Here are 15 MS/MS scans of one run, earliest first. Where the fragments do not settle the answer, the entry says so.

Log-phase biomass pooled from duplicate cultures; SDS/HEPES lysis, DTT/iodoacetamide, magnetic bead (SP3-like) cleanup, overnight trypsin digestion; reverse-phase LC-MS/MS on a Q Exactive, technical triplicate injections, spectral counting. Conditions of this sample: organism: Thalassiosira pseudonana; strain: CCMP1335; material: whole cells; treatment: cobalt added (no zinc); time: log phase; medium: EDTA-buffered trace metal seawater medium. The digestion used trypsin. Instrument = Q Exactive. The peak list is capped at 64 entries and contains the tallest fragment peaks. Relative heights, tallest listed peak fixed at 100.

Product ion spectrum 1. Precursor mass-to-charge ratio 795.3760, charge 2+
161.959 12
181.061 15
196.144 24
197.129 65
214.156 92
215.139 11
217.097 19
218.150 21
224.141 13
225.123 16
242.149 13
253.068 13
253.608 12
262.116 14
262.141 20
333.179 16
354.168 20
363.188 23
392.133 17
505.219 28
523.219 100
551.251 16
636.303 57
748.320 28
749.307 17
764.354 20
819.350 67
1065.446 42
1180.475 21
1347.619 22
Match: QIEQSALANEGDDAK picked at isotope +1 90%
Theoretical neutral mass: 1587.7376 Da; Matched intensity: 39%; Neutral mass: 1588.737 Da (M+1 peak); Order not fixed by the main ion series: Q1-I2, E3-L7, N9-E10, G11-D12, A14-K15
Peak assignments:
- 214.156: a2
- 218.150: y2
- 224.141: b2-H2O
- 225.123: b2-NH3
- 242.149: b2
- 333.179: y3
- 354.168: b3-NH3
- 505.219: y5
- 748.320: y7
- 819.350: y8
- 1347.619: y13

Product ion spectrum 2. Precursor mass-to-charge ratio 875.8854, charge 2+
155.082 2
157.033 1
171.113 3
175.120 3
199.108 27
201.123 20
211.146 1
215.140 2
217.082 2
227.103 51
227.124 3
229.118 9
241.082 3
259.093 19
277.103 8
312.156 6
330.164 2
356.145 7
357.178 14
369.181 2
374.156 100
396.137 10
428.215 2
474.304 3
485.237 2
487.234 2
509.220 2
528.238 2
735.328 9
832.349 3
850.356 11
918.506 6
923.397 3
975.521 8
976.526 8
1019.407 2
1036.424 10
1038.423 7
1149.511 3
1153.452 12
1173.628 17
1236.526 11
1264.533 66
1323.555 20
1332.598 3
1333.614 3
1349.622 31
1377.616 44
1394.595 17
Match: DIQAGIDDGEVEIPEE + a sodium ion in place of a proton (+21.982 Da) (site open) 90%
Neutral mass: 1749.756 Da
Peak assignments:
- 171.113: int. GI
- 199.108: int. PE-CO
- 201.123: a2
- 211.146: int. IP
- 227.103: int. PE
- 229.118: b2
- 259.093: y2-H2O
- 277.103: y2
- 356.145: y3-H2O
- 357.178: b3
- 374.156: y3
- 428.215: b4
- 485.237: b5
- 735.328: b7
- 832.349: b8-H2O
- 850.356: b8
- 1036.424: b10
- 1153.452: y10
- 1264.533: b12
- 1323.555: y12
- 1349.622: a13
- 1377.616: b13
- 1394.595: y13

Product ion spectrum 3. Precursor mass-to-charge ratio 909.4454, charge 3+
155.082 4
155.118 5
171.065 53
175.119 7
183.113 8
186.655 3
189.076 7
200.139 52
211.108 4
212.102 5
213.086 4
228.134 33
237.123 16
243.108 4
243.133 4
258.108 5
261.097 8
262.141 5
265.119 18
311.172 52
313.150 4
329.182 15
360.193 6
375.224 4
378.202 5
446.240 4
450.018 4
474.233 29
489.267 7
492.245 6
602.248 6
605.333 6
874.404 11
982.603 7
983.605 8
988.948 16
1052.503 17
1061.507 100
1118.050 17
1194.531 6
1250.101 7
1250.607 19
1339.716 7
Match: NITYLPGGTSSDGGSGGGGSPGLLLNIDK, carrying a sodium ion in place of a proton (+21.982 Da) at an undetermined site 40%
Neutral mass: 2725.314 Da
Peak assignments:
- 155.082: int. PG
- 200.139: a2
- 211.108: b2-NH3
- 212.102: int. PGG
- 228.134: b2
- 237.123: int. TY-CO
- 262.141: y2
- 265.119: int. TY
- 311.172: b3-H2O
- 313.150: int. PGGT
- 329.182: b3
- 360.193: int. ITY-H2O
- 375.224: y3
- 378.202: int. ITY
- 474.233: b4-H2O
- 489.267: y4
- 492.245: b4
- 605.333: b5
- 982.603: y9
- 983.605: y9 isotope
- 1052.503: y24-H2O(2+)
- 1061.507: y24(2+)
- 1118.050: y25(2+)
- 1250.101: y27(2+)
- 1250.607: y27(2+) isotope

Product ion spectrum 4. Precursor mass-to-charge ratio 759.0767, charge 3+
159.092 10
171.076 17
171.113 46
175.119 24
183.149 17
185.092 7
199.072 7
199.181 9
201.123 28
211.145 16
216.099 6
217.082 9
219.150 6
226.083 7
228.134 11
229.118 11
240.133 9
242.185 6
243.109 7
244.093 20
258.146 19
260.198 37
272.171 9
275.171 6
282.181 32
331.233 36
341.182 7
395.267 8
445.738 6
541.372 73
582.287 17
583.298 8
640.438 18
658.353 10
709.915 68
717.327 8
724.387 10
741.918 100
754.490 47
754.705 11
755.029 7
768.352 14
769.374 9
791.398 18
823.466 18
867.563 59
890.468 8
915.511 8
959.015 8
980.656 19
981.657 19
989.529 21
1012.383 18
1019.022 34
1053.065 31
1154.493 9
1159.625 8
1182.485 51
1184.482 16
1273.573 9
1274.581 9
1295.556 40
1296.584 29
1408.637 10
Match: AVSTSANPSESEIIINVPLALK with a sodium ion in place of a proton (+21.982 Da); the site is not settled 90%
Neutral mass: 2274.208 Da
Peak assignments:
- 171.113: b2
- 183.149: int. PL-CO
- 185.092: int. PS
- 199.072: int. SE-H2O
- 211.145: int. PL
- 217.082: int. SE
- 228.134: int. IN
- 240.133: b3-H2O
- 242.185: y2-H2O
- 258.146: b3
- 260.198: y2
- 282.181: int. PLA
- 331.233: y3
- 341.182: b4-H2O
- 395.267: int. PLAL
- 541.372: y5
- 640.438: y6
- 754.490: y7
- 867.563: y8
- 915.511: y17(2+)
- 959.015: y18(2+)
- 980.656: y9
- 981.657: y9 isotope
- 1053.065: y20(2+)
- 1154.493: a12
- 1182.485: b12
- 1295.556: b13
- 1408.637: b14

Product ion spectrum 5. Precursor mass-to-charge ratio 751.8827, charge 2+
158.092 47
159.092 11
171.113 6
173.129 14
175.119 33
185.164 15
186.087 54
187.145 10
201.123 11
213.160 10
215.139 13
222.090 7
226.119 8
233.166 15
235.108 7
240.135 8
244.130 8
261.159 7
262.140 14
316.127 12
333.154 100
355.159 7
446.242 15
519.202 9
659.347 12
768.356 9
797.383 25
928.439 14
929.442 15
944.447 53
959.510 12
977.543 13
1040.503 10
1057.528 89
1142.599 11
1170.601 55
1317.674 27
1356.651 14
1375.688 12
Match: NAFILFNSGAIADK, carrying a sodium ion in place of a proton (+21.982 Da) at an undetermined site 90%
Neutral mass: 1501.751 Da
Peak assignments:
- 158.092: a2
- 186.087: b2
- 233.166: int. FI-CO
- 261.159: int. FI
- 316.127: b3-NH3
- 333.154: b3
- 355.159: y3
- 446.242: b4
- 659.347: y12(2+)
- 797.383: y8
- 944.447: y9
- 1040.503: y10-NH3
- 1057.528: y10
- 1170.601: y11
- 1317.674: y12
- 1356.651: b13

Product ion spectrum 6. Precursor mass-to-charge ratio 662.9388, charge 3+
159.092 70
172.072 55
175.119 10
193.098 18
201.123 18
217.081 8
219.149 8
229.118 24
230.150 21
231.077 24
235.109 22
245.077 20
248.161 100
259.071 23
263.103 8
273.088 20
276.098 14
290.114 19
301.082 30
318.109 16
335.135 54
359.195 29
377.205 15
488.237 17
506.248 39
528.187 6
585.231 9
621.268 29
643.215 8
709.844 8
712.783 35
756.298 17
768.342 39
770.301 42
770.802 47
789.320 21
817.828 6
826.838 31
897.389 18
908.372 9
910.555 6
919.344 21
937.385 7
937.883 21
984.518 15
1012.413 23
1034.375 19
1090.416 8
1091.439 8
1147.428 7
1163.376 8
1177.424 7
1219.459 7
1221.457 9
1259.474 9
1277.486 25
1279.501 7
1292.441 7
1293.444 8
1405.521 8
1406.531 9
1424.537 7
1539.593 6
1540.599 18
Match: NGYIDFGWDEFDEETK and a sodium ion in place of a proton (+21.982 Da), position not fixed by the fragments 90%
Neutral mass: 1985.795 Da
Peak assignments:
- 159.092: Imm-W
- 172.072: b2
- 201.123: int. ID-CO
- 217.081: int. DE-CO
- 229.118: int. ID
- 230.150: y2-H2O
- 235.109: int. DF-CO
- 245.077: int. DE
- 248.161: y2
- 263.103: int. DF
- 318.109: b3-NH3
- 335.135: b3
- 359.195: y3-H2O
- 377.205: y3
- 488.237: y4-H2O
- 506.248: y4
- 528.187: int. FGWD(na)
- 621.268: y5
- 712.783: y11(2+)
- 768.342: y6
- 770.301: y12(2+)
- 770.802: y12(2+) isotope
- 817.828: y13-H2O(2+)
- 826.838: y13(2+)
- 897.389: y7
- 908.372: y14(2+)
- 1034.375: y8
- 1090.416: b9
- 1219.459: b10
- 1259.474: y10-H2O
- 1277.486: y10
- 1406.531: y11-H2O
- 1424.537: y11
- 1539.593: y12

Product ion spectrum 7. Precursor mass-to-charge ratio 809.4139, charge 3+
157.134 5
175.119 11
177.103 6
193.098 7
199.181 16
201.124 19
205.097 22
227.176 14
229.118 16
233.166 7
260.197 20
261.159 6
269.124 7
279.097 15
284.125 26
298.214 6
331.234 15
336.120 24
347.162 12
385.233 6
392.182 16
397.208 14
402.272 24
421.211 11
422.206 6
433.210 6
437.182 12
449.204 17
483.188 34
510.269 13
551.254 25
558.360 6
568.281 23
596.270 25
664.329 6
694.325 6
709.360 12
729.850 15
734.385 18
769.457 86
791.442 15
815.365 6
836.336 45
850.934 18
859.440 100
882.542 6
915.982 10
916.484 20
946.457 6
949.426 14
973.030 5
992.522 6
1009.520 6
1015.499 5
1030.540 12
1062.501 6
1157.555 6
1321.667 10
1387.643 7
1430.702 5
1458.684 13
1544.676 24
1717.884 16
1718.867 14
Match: FGYDLIPGELSTNDIPNGVAAIK + a sodium ion in place of a proton (+21.982 Da) (site open) 90%
Neutral mass: 2425.220 Da
Peak assignments:
- 177.103: a2
- 199.181: int. LI-CO
- 201.124: int. LS
- 205.097: b2
- 227.176: int. LI
- 229.118: int. DL
- 260.197: y2
- 269.124: int. PNG
- 279.097: int. YD
- 284.125: int. PGE
- 331.234: y3
- 336.120: int. GYD
- 385.233: y8(2+)
- 392.182: int. YDL
- 397.208: int. IPGE
- 402.272: y4
- 449.204: int. GYDL
- 483.188: b4
- 510.269: int. PNGVAA
- 558.360: y6
- 596.270: b5
- 709.360: b6
- 769.457: y8
- 850.934: y17-NH3(2+)
- 859.440: y17(2+)
- 882.542: y9
- 915.982: y18(2+)
- 916.484: y18(2+) isotope
- 1321.667: y13
- 1544.676: b14
- 1717.884: y17

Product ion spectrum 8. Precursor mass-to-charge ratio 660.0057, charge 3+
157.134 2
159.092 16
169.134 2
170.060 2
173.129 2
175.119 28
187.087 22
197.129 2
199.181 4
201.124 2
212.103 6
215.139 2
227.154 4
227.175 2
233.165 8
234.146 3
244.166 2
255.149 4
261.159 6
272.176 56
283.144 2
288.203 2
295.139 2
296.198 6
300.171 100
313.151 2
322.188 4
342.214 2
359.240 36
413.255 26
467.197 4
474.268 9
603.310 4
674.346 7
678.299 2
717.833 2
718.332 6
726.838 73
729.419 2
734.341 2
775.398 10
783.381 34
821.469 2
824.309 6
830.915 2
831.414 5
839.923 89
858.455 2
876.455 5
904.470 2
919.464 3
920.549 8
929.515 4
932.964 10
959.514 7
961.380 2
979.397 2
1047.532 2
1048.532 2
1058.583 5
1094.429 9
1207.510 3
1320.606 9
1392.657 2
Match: no confident match
Neutral mass: 1976.995 Da

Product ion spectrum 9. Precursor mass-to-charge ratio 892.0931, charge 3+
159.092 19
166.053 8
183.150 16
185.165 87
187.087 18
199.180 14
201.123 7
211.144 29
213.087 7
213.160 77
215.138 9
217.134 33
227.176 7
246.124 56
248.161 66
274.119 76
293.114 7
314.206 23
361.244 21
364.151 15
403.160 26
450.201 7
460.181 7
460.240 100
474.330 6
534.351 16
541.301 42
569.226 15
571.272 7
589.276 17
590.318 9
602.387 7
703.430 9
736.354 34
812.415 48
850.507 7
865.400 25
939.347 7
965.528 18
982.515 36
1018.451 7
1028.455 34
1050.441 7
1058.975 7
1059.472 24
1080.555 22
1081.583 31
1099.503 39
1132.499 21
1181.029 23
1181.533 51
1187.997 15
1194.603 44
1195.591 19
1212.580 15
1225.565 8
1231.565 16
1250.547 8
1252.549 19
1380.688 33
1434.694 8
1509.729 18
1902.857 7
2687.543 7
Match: VITPFGGEGENEPLLAYEFEPDTK with a sodium ion in place of a proton (+21.982 Da); the site is not settled 90%
Neutral mass: 2673.257 Da
Peak assignments:
- 183.150: int. PL-CO
- 185.165: a2
- 199.180: int. LL-CO
- 211.144: int. PL
- 213.087: int. PD
- 213.160: b2
- 215.138: int. IT
- 227.176: int. LL
- 248.161: y2
- 293.114: int. YE
- 314.206: b3
- 364.151: int. AYE
- 460.240: y4
- 569.226: int. YEFE
- 571.272: y5-H2O
- 589.276: y5
- 736.354: y6
- 865.400: y7
- 1028.455: y8
- 1050.441: y19-NH3(2+)
- 1058.975: y19(2+)
- 1099.503: y9
- 1132.499: y20(2+)
- 1181.029: y21(2+)
- 1181.533: y21(2+) isotope
- 1212.580: y10
- 1231.565: y22(2+)
- 1252.549: b12

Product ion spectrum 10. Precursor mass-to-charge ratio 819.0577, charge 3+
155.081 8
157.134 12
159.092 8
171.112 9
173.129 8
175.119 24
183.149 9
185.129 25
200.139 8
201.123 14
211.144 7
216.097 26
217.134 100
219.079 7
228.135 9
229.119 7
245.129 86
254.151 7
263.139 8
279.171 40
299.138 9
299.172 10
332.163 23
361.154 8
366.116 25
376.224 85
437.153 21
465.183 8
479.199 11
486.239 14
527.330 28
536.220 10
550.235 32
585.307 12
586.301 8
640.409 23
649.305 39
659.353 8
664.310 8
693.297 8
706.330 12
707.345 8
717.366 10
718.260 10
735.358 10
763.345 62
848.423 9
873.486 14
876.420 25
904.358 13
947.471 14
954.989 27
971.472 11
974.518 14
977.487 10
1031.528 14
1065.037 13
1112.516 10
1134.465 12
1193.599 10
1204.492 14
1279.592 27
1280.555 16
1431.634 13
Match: LAMM(diox)AVGGIATQSVM(ox)NDHGFPFL 55% or LAM(diox)MAVGGIATQSVM(ox)NDHGFPFL 35%
Localization is not certain.
Neutral mass: 2454.151 Da
Peak assignments for the first candidate:
- 157.134: a2
- 185.129: b2
- 228.135: int. AVG
- 279.171: y2
- 299.172: int. GGIA
- 361.154: int. VM(ox)N
- 366.116: int. AMM(diox)
- 376.224: y3
- 437.153: int. AMM(diox)A
- 465.183: int. MM(diox)AV
- 479.199: b4
- 550.235: b5
- 649.305: b6
- 706.330: b7
- 717.366: y6
- 735.358: a8
- 763.345: b8
- 876.420: b9
- 947.471: b10
- 1279.592: y11

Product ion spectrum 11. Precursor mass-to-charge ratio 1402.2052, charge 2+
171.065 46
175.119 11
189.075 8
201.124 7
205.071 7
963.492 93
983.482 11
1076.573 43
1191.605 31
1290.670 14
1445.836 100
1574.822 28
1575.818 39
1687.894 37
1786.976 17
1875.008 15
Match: FTETYESASVLGQVVDIPEALQYSR picked at isotope +1 90%
Theoretical neutral mass: 2801.3760 Da; Matched intensity: 62%; Neutral mass: 2802.396 Da (M+1 peak); Order not fixed by the main ion series: F1-S9, G12-V14, P18-S24
Peak assignments:
- 175.119: y1
- 963.492: y8
- 1076.573: y9
- 1191.605: y10
- 1290.670: y11
- 1574.822: y14
- 1575.818: y14 isotope
- 1687.894: y15
- 1786.976: y16

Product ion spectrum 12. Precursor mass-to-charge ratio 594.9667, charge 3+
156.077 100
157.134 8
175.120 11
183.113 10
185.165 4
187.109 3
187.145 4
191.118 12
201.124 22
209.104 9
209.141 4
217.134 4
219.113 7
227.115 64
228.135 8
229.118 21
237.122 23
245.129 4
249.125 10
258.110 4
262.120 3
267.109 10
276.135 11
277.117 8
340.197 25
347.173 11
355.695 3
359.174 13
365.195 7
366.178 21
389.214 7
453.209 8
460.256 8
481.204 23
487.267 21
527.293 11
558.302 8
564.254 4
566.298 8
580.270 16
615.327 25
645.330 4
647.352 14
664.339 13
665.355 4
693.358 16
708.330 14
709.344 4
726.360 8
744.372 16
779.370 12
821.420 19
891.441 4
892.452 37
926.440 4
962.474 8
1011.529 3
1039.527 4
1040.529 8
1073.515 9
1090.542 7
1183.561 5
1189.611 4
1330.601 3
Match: IDVEHVQAFEGAFLAH 99%
Theoretical neutral mass: 1781.8737 Da; Matched intensity: 70%; Neutral mass: 1781.878 Da; Order not fixed by the main ion series: I1-D2, V3-H5
Peak assignments:
- 156.077: y1
- 191.118: int. AF-CO
- 201.124: a2
- 209.104: y2-H2O
- 219.113: int. AF
- 227.115: y2
- 228.135: int. VQ
- 229.118: b2
- 249.125: int. FE-CO
- 258.110: int. EGA
- 267.109: int. EH
- 276.135: int. GAF
- 277.117: int. FE
- 340.197: y3
- 347.173: int. QAF
- 365.195: int. HVQ
- 366.178: int. VEH
- 481.204: int. DVEH
- 487.267: y4
- 558.302: y5
- 615.327: y6
- 693.358: b6
- 726.360: y7-H2O
- 744.372: y7
- 821.420: b7
- 891.441: y8
- 892.452: b8
- 962.474: y9
- 1011.529: a9
- 1039.527: b9
- 1073.515: y10-NH3
- 1090.542: y10
- 1189.611: y11

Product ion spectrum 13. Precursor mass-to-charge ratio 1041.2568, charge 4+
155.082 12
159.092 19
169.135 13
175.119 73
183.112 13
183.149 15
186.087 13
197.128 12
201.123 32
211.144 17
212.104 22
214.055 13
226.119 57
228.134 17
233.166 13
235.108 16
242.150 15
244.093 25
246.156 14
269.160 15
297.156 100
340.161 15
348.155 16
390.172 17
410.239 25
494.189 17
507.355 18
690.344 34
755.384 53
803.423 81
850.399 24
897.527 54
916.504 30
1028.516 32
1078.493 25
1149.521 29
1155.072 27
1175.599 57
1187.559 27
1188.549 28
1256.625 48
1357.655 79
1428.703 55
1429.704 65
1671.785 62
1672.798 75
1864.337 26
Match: EVAPNQYEFAPLYGYNTTQVDQNLMVMQIIEEVSAR picked at isotope +1 55%
Neutral mass: 4160.998 Da (M+1 peak)
Peak assignments:
- 175.119: y1
- 201.123: a2
- 246.156: y2
- 340.161: int. PNQ
- 348.155: int. EFA
- 690.344: y6
- 803.423: y7
- 916.504: y8
- 1078.493: b9
- 1149.521: b10
- 1175.599: y10
- 1671.785: y29-NH3(2+)

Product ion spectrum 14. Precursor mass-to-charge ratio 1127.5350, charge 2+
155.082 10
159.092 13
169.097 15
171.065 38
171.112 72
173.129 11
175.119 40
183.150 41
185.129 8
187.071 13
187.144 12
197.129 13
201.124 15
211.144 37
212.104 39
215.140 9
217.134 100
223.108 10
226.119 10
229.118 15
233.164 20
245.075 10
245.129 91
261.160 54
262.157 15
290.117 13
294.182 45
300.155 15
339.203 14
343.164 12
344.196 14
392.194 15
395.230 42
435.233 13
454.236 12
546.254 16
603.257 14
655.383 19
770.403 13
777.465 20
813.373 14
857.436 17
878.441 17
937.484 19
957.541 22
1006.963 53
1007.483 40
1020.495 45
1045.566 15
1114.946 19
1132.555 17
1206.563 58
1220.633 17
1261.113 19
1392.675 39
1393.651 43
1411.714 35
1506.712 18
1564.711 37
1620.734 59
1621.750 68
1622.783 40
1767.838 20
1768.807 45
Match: GLAPFFGGNWGEYSDFLTFK picked at isotope +1 85% or GLAPFFGGN(deam)WGEYSDFLTFK 10%
The 1 Da shift has two readings: isotope or deamidation.
Theoretical neutral mass: 2252.0579 Da; Matched intensity: 27%; Neutral mass: 2253.055 Da (M+1 peak); Order not fixed by the main ion series: G1-L2, A3-P4, N9-W10, G11-E12, F16-L17, F19-K20
Peak assignments for the first candidate:
- 159.092: Imm-W
- 171.112: b2
- 294.182: y2
- 339.203: b4
- 395.230: y3
- 655.383: y5
- 770.403: y6
- 857.436: y7
- 1020.495: y8
- 1206.563: y10
- 1506.712: y12
- 1620.734: y14
- 1621.750: y14 isotope

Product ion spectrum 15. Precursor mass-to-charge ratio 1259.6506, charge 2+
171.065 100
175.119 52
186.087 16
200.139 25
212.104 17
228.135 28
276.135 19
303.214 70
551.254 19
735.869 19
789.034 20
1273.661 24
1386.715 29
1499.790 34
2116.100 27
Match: NISAEDFQILLDDILNADVDKR picked at isotope +1 90%
Theoretical neutral mass: 2516.2758 Da; Matched intensity: 59%; Neutral mass: 2517.287 Da (M+1 peak); Order not fixed by the main ion series: N1-I2, S3-I9, D12-D20
Peak assignments:
- 175.119: y1
- 186.087: int. NA
- 200.139: a2
- 228.135: b2
- 276.135: int. FQ
- 303.214: y2
- 1273.661: y11
- 1386.715: y12
- 1499.790: y13